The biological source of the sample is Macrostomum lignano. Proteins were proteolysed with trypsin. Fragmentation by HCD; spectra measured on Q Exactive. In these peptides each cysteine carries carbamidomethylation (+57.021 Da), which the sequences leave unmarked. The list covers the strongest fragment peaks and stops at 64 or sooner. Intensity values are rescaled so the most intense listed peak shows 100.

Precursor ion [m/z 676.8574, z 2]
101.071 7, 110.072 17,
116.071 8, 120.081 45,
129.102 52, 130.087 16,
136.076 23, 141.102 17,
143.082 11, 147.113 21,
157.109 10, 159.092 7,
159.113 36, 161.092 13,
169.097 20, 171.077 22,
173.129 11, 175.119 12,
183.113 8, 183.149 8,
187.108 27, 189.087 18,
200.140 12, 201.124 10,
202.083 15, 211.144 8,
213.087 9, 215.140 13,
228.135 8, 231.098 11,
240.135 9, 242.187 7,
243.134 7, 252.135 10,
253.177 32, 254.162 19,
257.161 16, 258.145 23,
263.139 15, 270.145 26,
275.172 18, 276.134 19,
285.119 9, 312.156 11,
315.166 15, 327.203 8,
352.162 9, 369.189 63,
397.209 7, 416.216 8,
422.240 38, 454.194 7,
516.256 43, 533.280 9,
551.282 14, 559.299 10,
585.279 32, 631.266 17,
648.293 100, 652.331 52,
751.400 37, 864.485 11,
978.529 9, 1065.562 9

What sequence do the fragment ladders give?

The precursor's neutral mass is 1351.700 Da, given m/z 676.8574 and charge 2+.

The y ions, taken from the C-terminus, build up from water plus a proton (19.018):
y1 147.113: +128.095 = K
y2 275.172: +128.059 = Q
y3 422.240: +147.068 = F
y4 551.282: +129.042 = E
y5 652.331: +101.049 = T
y6 751.400: +99.069 = V
y7 864.485: +113.085 = L/I
y8 978.529: +114.044 = N
y9 1065.562: +87.033 = S
The whole peptide (MH+) lies 287.15 above the last y ion, matching a gap that may be M + R, or T + W (this step gives no order)

These steps get as far as [287.15 Da]SNLVTEFQK, leaving the gaps open. Read L as L or I.

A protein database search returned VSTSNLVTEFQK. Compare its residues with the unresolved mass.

- VST: calculated 287.148, observed 287.15
Whole peptide: calculated 1351.698 Da, measured 1351.700.

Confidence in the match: 99%
Annotated peaks: 101.071 = imm Q, 120.081 = imm F, 129.102 = y1-H2O, 130.087 = y1-NH3, 147.113 = y1, 159.113 = a2, 169.097 = b2-H2O, 187.108 = b2, 257.161 = y2-H2O, 258.145 = y2-NH3, 270.145 = b3-H2O, 275.172 = y2, 315.166 = SNL internal, 327.203 = NLV internal, 416.216 = TSNL internal, 422.240 = y3, 533.280 = y9^2, 551.282 = y4, 652.331 = y5, 751.400 = y6, 864.485 = y7, 978.529 = y8, 1065.562 = y9